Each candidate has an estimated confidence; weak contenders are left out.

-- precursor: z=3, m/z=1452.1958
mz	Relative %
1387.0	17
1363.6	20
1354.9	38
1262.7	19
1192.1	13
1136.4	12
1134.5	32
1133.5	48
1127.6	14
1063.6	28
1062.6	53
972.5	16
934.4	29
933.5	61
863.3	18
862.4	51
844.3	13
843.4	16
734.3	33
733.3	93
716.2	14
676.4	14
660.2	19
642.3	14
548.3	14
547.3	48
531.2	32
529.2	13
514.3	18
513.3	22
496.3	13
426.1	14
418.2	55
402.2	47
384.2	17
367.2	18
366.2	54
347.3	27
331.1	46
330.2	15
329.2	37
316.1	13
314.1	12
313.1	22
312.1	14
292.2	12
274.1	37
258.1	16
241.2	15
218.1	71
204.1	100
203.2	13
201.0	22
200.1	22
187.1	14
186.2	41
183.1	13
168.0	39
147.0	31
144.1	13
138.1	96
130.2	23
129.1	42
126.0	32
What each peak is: 147.0 y1, 218.1 y2, 347.3 y3, 418.2 y4, 547.3 y5, 274.1 y5++, 676.4 y6, 733.3 y7, 862.4 y8, 933.5 y9, 1062.6 y10, 1133.5 y11, 1262.7 y12, 1363.6 y13, 203.2 b2, 331.1 b3, 402.2 b4, 531.2 b5, 660.2 b6, 129.1 y1-H2O, 200.1 y2-H2O, 329.2 y3-H2O, 529.2 y5-H2O, 716.2 y7-NH3, 313.1 b3-H2O, 384.2 b4-H2O, 642.3 b6-H2O, 843.4 b9-H3PO4, 548.3 y5 isotope, 734.3 y7 isotope, 863.3 y8 isotope, 934.4 y9 isotope, 1063.6 y10 isotope, 1134.5 y11 isotope
Peptide: SDQAEEGGS[Phospho]EKEGS[Phospho]S[Phospho]EKEEGEQEEGETEAEAEGEEAEAK (0.85); or SDQAEEGGS[Phospho]EKEGS[Phospho]SEKEEGEQEEGET[Phospho]EAEAEGEEAEAK (0.05); or SDQAEEGGS[Phospho]EKEGSS[Phospho]EKEEGEQEEGET[Phospho]EAEAEGEEAEAK (0.05)
Localization is not certain.
Molecular formula: C160H251N44O92P3; Calculated mass: 4353.5528 Da; Precursor mass error: +2.9 ppm; Precursor neutral mass: 4353.566 Da; Order not fixed by the main ion series: S1-D2, G7-E26

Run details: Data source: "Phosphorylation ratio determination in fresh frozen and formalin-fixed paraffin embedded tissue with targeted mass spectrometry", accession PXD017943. The sample was sourced from Homo sapiens. The sample: material: fresh frozen brain tissue; clinical group: normal brain. The instrument was Orbitrap Fusion Lumos. The fragment scans are low resolution (about ±0.5 m/z).